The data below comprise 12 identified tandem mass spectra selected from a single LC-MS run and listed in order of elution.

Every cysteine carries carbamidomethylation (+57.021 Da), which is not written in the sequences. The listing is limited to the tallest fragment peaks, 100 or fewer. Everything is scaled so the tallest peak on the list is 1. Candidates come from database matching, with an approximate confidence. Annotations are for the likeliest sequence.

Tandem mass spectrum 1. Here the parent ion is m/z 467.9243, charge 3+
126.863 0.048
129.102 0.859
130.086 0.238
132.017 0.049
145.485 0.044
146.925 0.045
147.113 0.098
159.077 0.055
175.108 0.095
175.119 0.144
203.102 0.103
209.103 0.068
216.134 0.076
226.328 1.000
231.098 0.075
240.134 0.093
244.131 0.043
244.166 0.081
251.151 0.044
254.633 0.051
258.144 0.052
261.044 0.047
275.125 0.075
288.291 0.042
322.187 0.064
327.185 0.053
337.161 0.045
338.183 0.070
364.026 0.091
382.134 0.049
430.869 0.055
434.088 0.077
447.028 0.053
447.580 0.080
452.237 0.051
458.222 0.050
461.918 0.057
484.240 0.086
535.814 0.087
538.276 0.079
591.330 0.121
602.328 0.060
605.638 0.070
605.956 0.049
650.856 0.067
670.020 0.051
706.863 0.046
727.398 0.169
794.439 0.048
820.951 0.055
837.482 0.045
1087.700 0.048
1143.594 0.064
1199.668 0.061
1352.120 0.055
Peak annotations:
y1: 147.113
y2: 244.166
y4++: 251.151
y6: 727.398
y9++: 535.814
y10: 1199.668
y11++: 650.856
b2: 203.102
b6++: 338.183
y1-H2O: 129.102
y1-NH3: 130.086
y7-H2O: 837.482
y10-H2O++: 591.330
a2: 175.108
parent-H2O+++: 461.918
internal-KPEE: 484.240
Shortlist:
1. TTESKKPEEKPK - confident, 99%
PTMs: none
Mass error: -0.0 ppm
Cleavages seen: 7 of 11
Residues the ladder does not order: S4-K6, P7-E8, E9-K10

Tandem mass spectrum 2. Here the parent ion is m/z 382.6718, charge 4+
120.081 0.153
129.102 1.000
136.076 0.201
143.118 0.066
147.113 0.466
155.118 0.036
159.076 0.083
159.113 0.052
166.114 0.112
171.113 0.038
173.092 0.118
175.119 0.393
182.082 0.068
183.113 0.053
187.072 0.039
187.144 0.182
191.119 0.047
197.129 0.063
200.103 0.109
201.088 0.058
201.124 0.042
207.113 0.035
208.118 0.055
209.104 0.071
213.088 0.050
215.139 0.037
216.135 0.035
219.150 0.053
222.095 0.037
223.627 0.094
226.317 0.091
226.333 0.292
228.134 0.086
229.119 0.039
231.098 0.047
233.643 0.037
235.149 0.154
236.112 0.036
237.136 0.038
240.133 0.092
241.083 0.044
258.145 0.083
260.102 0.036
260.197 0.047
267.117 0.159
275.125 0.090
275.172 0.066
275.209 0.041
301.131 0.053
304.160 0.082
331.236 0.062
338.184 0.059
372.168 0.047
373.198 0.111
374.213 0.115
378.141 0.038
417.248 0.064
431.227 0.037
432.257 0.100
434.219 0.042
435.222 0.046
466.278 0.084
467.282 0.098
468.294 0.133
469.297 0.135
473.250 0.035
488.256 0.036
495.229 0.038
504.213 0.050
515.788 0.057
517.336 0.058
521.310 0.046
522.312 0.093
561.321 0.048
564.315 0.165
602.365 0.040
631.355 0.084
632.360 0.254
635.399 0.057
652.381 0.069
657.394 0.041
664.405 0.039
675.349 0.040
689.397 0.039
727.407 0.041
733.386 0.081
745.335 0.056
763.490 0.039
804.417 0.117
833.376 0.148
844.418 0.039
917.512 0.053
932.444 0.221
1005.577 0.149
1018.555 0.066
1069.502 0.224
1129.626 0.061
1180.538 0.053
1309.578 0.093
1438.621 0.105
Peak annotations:
y1: 175.119
y2++: 166.114
y3++: 223.627
y6: 833.376
y7: 932.444
y8: 1069.502
b2: 201.088
y9-H2O: 1180.538
y10-H2O: 1309.578
y11-H2O: 1438.621
a2: 173.092
Shortlist:
1. AEEEHVEEEDRR - confident, 99%
PTMs: none
Mass error: -1.1 ppm
Cleavages seen: 7 of 11
Residues the ladder does not order: A1-E2
Probable co-eluting peptide: KTLDSVAKER [z=3] - y2 304.160, y3 432.257, y5 602.365, y6 689.397, y7 804.417, y9 1018.555

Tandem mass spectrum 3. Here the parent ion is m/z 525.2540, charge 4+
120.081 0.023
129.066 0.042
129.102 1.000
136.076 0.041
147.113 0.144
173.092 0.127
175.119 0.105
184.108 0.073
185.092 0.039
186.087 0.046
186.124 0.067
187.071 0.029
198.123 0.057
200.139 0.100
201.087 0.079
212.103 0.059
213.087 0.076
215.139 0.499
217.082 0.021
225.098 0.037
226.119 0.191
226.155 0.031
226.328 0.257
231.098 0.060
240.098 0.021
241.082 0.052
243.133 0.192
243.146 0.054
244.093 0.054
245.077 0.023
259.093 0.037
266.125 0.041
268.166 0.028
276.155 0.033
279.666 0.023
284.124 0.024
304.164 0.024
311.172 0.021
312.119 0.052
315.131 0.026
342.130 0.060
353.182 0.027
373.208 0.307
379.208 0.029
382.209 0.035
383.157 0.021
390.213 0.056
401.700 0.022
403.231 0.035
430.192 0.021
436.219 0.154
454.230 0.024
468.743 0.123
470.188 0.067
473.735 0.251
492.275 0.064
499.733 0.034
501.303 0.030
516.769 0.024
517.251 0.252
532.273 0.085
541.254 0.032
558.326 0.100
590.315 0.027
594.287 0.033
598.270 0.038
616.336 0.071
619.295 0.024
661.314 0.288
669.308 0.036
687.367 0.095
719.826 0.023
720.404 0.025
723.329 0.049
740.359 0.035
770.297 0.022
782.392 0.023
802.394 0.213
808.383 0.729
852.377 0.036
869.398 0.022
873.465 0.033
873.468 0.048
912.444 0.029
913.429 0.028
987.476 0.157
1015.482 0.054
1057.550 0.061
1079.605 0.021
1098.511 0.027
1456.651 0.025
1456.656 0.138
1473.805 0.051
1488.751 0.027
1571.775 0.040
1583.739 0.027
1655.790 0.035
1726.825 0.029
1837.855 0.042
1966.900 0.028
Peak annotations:
y1: 147.113
y2: 276.155
y3: 373.208
y4: 501.303
y5: 558.326
y5++: 279.666
y6: 687.367
y7: 802.394
y7++: 401.700
y9: 987.476
y13: 1456.656
y15: 1655.790
y16: 1726.825
y17+++: 619.295
b2: 243.133
y1-H2O: 129.102
y8-H2O: 912.444
y8-NH3: 913.429
y10-NH3: 1098.511
y13-H2O++: 719.826
y17-H2O: 1837.855
y18-H2O: 1966.900
a2: 215.139
internal-EQG: 315.131
internal-PDE: 342.130
internal-DEGK: 430.192
internal-PDEQ: 470.188
Shortlist:
1. LEEAAKPDEQGQDEGKPEK - confident, 99%
PTMs: none
Mass error: +0.3 ppm
Cleavages seen: 12 of 18
Residues the ladder does not order: L1-E2, A5-K6, P7-Q10, G11-Q12
Probable co-eluting peptide: NKFEEVER [z=2] - y1 175.119, b2 243.146, y2 304.164, b3 390.213, y3 403.231, y4 532.273, y5 661.314, y6 808.383

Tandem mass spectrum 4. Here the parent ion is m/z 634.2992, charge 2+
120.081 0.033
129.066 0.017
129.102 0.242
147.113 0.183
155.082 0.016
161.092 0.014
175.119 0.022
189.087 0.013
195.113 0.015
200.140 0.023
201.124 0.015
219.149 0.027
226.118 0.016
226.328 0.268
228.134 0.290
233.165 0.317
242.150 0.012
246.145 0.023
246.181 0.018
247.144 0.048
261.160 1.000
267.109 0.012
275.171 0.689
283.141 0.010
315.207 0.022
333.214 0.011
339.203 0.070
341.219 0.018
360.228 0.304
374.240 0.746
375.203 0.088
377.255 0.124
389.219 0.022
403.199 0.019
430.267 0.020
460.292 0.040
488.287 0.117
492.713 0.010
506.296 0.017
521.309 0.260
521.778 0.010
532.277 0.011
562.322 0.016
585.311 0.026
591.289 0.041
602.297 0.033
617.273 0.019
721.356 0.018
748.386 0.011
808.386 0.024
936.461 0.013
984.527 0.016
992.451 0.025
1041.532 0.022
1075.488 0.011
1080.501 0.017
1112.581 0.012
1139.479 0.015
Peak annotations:
y1: 147.113
y2: 246.181
y6: 562.322
y8: 748.386
y10: 992.451
y11: 1139.479
y1-H2O: 129.102
y11-CH4SO: 1075.488
parent-CH4SO++: 602.297
Shortlist:
1. KM(+15.99)DEADASSAVK - fairly confident, 90%
PTMs: oxidation on M2
Mass error: +6.0 ppm
Cleavages seen: 6 of 11
Residues the ladder does not order: D3-E4, A5-D6, A7-A10
Probable co-eluting peptide: STGSQSMEGASVK [z=2] - b2 189.087, y3 333.214, y7 721.356, y8 808.386, y11 1080.501

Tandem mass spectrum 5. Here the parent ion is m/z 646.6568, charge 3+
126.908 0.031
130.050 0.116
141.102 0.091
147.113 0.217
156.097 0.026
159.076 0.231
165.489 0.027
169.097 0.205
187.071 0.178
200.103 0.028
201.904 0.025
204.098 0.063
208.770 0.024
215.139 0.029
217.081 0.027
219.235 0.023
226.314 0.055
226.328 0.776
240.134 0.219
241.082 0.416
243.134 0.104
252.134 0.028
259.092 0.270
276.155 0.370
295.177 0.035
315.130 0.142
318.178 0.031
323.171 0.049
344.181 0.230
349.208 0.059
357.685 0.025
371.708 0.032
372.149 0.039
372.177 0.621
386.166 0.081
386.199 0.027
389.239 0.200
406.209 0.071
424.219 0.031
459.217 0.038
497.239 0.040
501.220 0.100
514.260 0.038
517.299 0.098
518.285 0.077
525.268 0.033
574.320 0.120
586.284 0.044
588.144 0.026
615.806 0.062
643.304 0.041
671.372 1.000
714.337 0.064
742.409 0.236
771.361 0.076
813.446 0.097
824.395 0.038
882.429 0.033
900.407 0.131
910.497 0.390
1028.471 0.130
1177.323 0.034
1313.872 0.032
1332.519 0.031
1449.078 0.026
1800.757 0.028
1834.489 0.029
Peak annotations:
y1: 147.113
y3: 349.208
y5: 517.299
y6: 574.320
y7: 671.372
y8: 742.409
y8++: 371.708
y9: 813.446
y10: 910.497
b2: 187.071
b3: 315.130
b4: 386.166
b6: 643.304
b7: 771.361
b8: 900.407
b9: 1028.471
a2: 159.076
internal-PAA: 240.134
internal-PGP: 252.134
internal-APGP: 323.171
internal-PGPAT: 424.219
internal-KQEQ: 514.260
internal-PGPATT: 525.268
Shortlist:
1. DAQAEKQEQPAAPGPATTK - confident, 98%
PTMs: none
Mass error: -0.2 ppm
Cleavages seen: 14 of 18
Residues the ladder does not order: D1-A2, E5-K6, P15-A16

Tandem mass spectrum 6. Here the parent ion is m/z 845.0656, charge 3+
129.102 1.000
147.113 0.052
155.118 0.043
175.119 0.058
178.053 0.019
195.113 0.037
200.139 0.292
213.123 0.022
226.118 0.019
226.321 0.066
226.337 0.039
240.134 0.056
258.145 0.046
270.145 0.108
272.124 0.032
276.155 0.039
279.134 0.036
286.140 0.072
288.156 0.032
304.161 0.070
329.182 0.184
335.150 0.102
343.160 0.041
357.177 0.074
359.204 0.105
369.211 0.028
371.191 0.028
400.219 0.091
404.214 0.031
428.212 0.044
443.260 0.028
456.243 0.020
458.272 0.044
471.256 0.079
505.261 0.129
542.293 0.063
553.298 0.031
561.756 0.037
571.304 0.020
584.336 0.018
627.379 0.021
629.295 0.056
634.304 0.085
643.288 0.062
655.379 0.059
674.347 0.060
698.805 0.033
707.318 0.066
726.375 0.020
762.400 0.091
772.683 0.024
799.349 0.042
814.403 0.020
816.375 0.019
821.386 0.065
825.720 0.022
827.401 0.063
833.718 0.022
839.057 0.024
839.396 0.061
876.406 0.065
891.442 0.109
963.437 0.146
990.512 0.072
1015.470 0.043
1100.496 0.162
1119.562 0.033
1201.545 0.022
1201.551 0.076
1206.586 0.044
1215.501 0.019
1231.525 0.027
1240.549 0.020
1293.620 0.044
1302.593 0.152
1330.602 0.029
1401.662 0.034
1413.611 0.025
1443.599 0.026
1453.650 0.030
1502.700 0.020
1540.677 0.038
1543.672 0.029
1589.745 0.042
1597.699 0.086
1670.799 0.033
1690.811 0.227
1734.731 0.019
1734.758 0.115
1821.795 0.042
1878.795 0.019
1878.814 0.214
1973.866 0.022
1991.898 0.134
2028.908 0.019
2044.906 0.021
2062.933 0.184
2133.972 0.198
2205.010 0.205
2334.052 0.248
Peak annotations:
y1: 147.113
y2: 276.155
y3: 404.214
y4: 505.261
y5: 634.304
y6: 762.400
y7: 891.442
y8: 990.512
y9: 1119.562
y10: 1206.586
y11: 1293.620
y12: 1453.650
y13: 1540.677
y14: 1597.699
y14++: 799.349
y15: 1734.758
y16: 1821.795
y17: 1878.814
y18: 1991.898
y19: 2062.933
y20: 2133.972
y21: 2205.010
y22: 2334.052
y23+++: 821.386
b2: 200.139
b3: 329.182
b4: 400.219
b5: 471.256
b6: 542.293
b7: 655.379
b16: 1543.672
y1-H2O: 129.102
y2-H2O: 258.145
a5: 443.260
a7: 627.379
parent-H2O+++: 839.057
parent-NH3+++: 839.396
internal-EAA: 272.124
internal-EAAA: 343.160
Shortlist:
1. AKEAAALGSHGSCSSEVEKETQEK - confident, 99%
PTMs: only the fixed ones
Mass error: -0.5 ppm
Cleavages seen: 23 of 23
Residues the ladder does not order: none
Probable co-eluting peptide: VSTVTTHSSDSEVPSR [z=2] - y1 175.119, b3 288.156, y3 359.204, y4 458.272, y6 674.347, b7 726.375, y8 876.406, y9 963.437, b10 1015.470, y10 1100.496, y11 1201.545, y12 1302.593, y13 1401.662, y14 1502.700, y15 1589.745

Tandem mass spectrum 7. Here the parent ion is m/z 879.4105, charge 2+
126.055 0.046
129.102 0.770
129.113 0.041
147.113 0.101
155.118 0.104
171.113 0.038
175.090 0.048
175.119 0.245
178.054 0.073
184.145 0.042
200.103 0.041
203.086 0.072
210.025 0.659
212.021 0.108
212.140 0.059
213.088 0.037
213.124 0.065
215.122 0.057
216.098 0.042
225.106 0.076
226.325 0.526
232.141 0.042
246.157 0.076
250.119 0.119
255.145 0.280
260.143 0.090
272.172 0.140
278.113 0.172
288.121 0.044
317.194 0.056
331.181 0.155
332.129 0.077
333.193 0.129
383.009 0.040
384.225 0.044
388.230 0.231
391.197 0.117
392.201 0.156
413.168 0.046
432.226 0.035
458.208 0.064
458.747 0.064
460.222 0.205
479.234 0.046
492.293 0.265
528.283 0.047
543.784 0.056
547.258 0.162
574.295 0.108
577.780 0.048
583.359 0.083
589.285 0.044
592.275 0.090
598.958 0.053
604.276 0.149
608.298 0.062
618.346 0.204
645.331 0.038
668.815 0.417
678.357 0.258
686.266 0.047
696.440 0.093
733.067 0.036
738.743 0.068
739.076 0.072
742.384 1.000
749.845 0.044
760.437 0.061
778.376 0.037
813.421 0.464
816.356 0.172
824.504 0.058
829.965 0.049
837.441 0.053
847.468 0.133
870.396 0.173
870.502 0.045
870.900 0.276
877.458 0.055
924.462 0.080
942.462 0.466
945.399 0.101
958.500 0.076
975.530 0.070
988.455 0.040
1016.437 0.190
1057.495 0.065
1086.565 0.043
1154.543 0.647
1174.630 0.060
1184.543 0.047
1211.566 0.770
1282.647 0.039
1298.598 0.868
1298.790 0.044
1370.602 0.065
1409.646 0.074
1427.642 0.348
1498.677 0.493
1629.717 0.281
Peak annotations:
y1: 175.119
y2: 246.157
y3: 317.194
y4: 388.230
y6: 574.295
y7: 645.331
y8: 742.384
y9: 813.421
y10: 942.462
y11: 1057.495
y12: 1154.543
y12++: 577.780
y13: 1211.566
y14: 1298.598
y15: 1427.642
y16: 1498.677
y16++: 749.845
y17: 1629.717
b2: 260.143
b3: 331.181
b4: 460.222
b5: 547.258
b6: 604.276
b8: 816.356
b9: 945.399
b10: 1016.437
b14: 1370.602
y10-H2O: 924.462
a4: 432.226
parent-NH3++: 870.900
internal-MA-CO: 175.090
internal-MA: 203.086
internal-PD: 213.088
internal-AES: 288.121
internal-MAE: 332.129
internal-PDEA: 413.168
immonium R: 129.113
Shortlist:
1. KMAESGPDEAPAGEAAAR - confident, 99%
PTMs: none
Mass error: +0.8 ppm
Cleavages seen: 16 of 17
Residues the ladder does not order: G13-E14

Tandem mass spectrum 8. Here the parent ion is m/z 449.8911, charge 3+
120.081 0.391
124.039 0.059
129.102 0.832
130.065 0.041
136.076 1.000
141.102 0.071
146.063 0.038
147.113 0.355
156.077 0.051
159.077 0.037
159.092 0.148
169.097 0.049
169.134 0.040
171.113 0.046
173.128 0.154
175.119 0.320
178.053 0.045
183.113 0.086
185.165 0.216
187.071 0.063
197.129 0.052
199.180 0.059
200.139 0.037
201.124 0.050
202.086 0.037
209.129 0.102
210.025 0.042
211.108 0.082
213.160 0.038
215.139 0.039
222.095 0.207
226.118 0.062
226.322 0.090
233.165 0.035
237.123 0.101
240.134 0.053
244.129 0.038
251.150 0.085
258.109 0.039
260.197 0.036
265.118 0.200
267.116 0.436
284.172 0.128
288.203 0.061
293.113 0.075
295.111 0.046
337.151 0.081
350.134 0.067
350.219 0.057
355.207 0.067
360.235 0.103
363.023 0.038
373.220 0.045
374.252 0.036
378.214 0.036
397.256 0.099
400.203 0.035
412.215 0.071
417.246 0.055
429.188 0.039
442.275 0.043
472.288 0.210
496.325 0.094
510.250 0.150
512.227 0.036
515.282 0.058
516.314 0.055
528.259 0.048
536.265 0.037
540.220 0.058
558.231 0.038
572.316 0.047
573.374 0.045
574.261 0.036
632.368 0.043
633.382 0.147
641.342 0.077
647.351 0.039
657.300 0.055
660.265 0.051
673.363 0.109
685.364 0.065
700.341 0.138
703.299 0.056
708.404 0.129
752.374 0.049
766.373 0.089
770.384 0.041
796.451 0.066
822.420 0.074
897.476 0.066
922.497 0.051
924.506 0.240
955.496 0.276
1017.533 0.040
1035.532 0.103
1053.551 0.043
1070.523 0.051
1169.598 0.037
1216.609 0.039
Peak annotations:
y1: 147.113
y2: 284.172
y3: 397.256
y4: 496.325
y5: 633.382
y6: 796.451
y8: 924.506
y9: 1053.551
y10: 1216.609
b2: 295.111
y1-H2O: 129.102
y9-H2O: 1035.532
a2: 267.116
internal-EGA: 258.109
internal-YEG: 350.134
internal-HVL: 350.219
internal-GAYH: 429.188
immonium Y: 136.076
Shortlist:
1. MYEGAYHVLHK - fairly confident, 90%
PTMs: none
Mass error: +5.4 ppm
Cleavages seen: 9 of 10
Residues the ladder does not order: G4-A5
Probable co-eluting peptide: VRSQVDHVIWPDGKR [z=4] - y1 175.119, y3 360.235, y5 572.316, b6 685.364, b7 822.420

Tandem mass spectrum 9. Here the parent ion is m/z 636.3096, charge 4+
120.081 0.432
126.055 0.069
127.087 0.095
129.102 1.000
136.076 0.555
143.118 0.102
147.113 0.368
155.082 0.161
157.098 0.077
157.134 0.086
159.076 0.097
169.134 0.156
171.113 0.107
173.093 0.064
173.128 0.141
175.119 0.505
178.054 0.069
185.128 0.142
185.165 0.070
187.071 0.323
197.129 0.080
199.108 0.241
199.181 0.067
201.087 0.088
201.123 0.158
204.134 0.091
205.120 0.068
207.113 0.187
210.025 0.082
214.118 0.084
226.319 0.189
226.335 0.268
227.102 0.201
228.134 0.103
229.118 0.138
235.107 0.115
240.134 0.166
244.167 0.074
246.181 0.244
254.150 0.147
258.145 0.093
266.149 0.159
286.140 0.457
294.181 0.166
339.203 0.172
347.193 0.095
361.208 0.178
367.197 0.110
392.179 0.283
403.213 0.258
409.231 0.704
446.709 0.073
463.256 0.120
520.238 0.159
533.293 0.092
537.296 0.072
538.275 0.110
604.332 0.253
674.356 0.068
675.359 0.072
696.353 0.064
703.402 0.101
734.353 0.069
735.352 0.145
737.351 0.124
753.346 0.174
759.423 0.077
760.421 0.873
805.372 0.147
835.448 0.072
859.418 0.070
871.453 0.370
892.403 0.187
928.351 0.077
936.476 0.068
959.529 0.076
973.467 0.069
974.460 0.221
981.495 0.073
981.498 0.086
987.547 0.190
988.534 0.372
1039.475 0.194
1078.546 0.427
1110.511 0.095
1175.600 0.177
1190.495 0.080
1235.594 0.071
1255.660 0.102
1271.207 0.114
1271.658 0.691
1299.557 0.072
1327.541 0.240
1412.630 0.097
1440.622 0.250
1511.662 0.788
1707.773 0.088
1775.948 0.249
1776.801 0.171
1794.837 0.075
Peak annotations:
y1: 175.119
y3: 409.231
y3++: 205.120
y4: 538.275
y7: 835.448
b2: 155.082
b3: 254.150
b11: 1190.495
b12: 1327.541
b13: 1440.622
b14: 1511.662
b16: 1707.773
b17: 1794.837
b17-H2O: 1776.801
a2: 127.087
a13: 1412.630
Shortlist:
1. GPVMKAEDDSCHLAPVSIPEPHR - confident, 99%
PTMs: only the fixed ones
Mass error: -0.4 ppm
Cleavages seen: 11 of 22
Residues the ladder does not order: G1-P2, M4-C11, P15-V16, I18-P19, P21-H22

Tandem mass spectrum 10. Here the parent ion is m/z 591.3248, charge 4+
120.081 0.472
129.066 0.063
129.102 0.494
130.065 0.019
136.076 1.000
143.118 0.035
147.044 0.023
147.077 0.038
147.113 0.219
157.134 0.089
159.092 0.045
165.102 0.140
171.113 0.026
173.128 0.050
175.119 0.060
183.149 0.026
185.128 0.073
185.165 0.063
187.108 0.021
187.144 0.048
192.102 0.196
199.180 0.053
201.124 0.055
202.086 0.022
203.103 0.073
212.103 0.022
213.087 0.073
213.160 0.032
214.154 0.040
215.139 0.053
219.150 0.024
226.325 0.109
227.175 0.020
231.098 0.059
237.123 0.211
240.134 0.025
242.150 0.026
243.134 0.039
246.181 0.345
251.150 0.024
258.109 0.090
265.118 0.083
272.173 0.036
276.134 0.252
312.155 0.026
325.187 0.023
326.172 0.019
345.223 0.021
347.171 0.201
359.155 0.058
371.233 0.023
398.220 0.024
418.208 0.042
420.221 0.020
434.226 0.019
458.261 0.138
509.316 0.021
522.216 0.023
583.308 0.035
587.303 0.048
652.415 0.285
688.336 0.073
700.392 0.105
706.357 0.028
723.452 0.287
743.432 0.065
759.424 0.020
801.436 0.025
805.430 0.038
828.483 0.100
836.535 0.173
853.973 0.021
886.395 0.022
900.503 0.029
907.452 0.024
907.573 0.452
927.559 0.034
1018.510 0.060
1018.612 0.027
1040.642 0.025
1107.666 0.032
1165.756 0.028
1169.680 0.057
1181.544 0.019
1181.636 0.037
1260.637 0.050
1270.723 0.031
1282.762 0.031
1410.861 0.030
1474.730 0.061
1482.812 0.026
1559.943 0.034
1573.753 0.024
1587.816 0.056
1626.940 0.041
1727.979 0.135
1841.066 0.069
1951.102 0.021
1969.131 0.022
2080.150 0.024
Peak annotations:
y1: 147.113
y2: 246.181
y4: 458.261
y5: 587.303
y6: 700.392
y7: 828.483
y8: 927.559
y9: 1040.642
y10: 1169.680
y11: 1282.762
y12: 1410.861
y14: 1626.940
y15: 1727.979
y16: 1841.066
y17: 1969.131
b2: 265.118
b4: 522.216
y1-H2O: 129.102
y17-H2O: 1951.102
y18-H2O: 2080.150
a2: 237.123
parent++: 1181.636
internal-PDV: 312.155
internal-TEQ: 359.155
immonium Y: 136.076
Shortlist:
1. YTEQITSEKLELVKLEPDVK - confident, 99%
PTMs: none
Mass error: +0.9 ppm
Cleavages seen: 16 of 19
Residues the ladder does not order: Y1-T2, S7-E8, P17-D18
Probable co-eluting peptide: FQAIAPLAVPR [z=2] - y1 175.119, y2 272.173, b2 276.134, b3 347.171, y6 652.415, y7 723.452, y8 836.535, y9 907.573

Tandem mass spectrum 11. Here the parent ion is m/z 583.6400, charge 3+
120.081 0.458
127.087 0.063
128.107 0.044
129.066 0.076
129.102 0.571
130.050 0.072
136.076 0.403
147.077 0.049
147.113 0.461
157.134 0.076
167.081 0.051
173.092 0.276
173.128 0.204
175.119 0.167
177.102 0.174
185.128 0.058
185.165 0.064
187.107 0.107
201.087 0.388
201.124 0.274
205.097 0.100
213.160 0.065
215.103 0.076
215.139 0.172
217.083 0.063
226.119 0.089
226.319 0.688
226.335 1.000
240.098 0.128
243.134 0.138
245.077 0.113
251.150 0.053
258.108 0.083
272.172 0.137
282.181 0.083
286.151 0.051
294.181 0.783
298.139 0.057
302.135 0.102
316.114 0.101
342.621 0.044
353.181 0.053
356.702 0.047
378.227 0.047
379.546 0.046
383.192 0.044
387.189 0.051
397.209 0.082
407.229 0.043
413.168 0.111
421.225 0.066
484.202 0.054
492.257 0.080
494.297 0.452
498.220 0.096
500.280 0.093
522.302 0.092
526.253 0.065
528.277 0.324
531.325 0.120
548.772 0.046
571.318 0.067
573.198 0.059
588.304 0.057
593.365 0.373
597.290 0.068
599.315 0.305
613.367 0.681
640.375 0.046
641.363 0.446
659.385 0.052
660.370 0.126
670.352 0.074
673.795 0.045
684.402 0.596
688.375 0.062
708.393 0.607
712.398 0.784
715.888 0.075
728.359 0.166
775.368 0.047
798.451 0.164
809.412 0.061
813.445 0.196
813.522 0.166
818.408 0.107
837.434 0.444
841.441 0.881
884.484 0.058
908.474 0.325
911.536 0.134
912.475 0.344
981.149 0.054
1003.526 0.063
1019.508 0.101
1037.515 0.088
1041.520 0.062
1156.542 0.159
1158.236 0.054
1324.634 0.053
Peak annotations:
y1: 147.113
y2: 294.181
y4: 494.297
y5: 593.365
y6: 708.393
y7: 837.434
y8: 908.474
y9: 1037.515
y14++: 818.408
b2: 243.134
b4: 528.277
b5: 641.363
b6: 712.398
b6++: 356.702
b7: 841.441
b7++: 421.225
b8: 912.475
b9: 1041.520
b10: 1156.542
y1-H2O: 129.102
y9-H2O: 1019.508
y14-H2O++: 809.412
b12-H2O: 1324.634
a2: 215.139
a4: 500.280
a5: 613.367
a6: 684.402
a7: 813.445
a8: 884.484
internal-LA-CO: 157.134
internal-AE-CO: 173.092
internal-SI-CO: 173.128
internal-LA: 185.128
internal-VS: 187.107
internal-AE: 201.087
internal-SI: 201.124
internal-DV: 215.103
internal-ED-CO: 217.083
internal-ED: 245.077
internal-ER: 286.151
internal-DVS: 302.135
internal-AED: 316.114
immonium F: 120.081
Shortlist:
1. IERELAEAEDVSIFK - confident, 99%
PTMs: none
Mass error: -0.6 ppm
Cleavages seen: 12 of 14
Residues the ladder does not order: R3-E4, S12-I13

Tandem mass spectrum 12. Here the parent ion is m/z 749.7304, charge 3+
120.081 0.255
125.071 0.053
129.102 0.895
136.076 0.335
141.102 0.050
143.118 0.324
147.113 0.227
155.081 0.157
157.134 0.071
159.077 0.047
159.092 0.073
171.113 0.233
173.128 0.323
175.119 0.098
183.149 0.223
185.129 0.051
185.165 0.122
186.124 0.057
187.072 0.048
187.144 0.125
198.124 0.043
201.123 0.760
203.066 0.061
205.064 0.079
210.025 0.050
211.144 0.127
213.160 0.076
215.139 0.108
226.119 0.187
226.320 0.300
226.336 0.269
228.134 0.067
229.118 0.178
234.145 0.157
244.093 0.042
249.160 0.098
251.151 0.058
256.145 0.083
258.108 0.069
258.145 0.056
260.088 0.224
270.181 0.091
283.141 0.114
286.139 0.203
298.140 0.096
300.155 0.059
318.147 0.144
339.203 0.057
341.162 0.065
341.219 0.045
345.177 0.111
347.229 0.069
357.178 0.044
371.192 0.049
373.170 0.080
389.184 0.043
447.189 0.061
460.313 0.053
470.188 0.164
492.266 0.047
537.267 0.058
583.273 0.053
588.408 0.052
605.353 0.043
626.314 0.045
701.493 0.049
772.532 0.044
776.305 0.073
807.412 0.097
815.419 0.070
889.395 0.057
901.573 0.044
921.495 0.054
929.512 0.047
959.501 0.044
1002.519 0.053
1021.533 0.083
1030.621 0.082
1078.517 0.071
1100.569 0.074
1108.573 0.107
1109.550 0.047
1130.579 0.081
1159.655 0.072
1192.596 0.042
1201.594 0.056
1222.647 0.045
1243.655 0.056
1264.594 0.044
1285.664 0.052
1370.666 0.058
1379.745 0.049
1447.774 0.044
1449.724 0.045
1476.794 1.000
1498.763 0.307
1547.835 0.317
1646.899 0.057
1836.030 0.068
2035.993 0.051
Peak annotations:
y1: 147.113
y2: 234.145
y3: 347.229
y4: 460.313
y5: 588.408
y6: 701.493
y7: 772.532
y8: 901.573
y9: 1030.621
y10: 1159.655
y12: 1379.745
y13: 1476.794
y14: 1547.835
y15: 1646.899
b2: 229.118
y1-H2O: 129.102
b3-H2O: 298.140
b5-H2O: 470.188
b6-H2O: 583.273
a2: 201.123
internal-APG: 226.119
internal-SDG: 260.088
internal-GIV: 270.181
internal-DGI: 286.139
internal-PGY: 318.147
internal-GIVA: 341.219
internal-SDGI: 373.170
internal-APGY: 389.184
internal-PGYE: 447.189
immonium Y: 136.076
Shortlist:
1. EVSDGIVAPGYEEEALKILSK - confident, 99%
PTMs: none
Mass error: +0.5 ppm
Cleavages seen: 15 of 20
Residues the ladder does not order: E1-V2, S3-I6, G10-Y11

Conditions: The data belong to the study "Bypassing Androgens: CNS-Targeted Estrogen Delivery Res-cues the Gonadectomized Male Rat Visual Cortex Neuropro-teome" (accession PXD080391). Source organism: Rattus norvegicus. Sample conditions: strain: Brown Norway; material: visual cortex; treatment: orchiectomy. Protein digestion was performed with trypsin. The measurements were made on Orbitrap Exploris 480.